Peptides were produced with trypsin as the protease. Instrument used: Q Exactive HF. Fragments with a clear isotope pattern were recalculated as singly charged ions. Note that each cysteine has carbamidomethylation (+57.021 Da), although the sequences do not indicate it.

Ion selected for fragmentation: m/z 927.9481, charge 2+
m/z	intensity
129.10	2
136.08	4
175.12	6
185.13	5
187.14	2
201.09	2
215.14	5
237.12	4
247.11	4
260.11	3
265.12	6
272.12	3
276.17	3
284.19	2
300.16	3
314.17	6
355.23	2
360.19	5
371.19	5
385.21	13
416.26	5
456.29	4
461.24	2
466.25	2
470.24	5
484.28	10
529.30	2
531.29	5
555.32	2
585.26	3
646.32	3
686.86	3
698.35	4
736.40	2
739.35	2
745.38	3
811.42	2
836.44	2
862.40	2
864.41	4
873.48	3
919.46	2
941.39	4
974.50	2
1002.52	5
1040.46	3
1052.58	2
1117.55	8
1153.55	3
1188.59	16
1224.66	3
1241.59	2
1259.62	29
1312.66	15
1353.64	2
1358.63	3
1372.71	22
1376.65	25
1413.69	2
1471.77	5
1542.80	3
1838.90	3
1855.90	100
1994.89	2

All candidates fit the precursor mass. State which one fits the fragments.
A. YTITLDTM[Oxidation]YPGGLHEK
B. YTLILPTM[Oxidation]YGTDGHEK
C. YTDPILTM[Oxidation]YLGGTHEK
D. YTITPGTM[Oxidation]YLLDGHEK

Candidate D.

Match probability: 0.98
Annotated peaks: y1-H2O = 129.10, imm. Y = 136.08, a2 = 237.12, b2-H2O = 247.11, b2 = 265.12, b3-H2O = 360.19, b4-H2O = 461.24, y4 = 470.24, y5 = 585.26, y6 = 698.35, y13^2+ = 739.35, y7 = 811.42, y8 = 974.50, y12-CH4SO = 1312.66, y12-H2O = 1358.63, y12 = 1376.65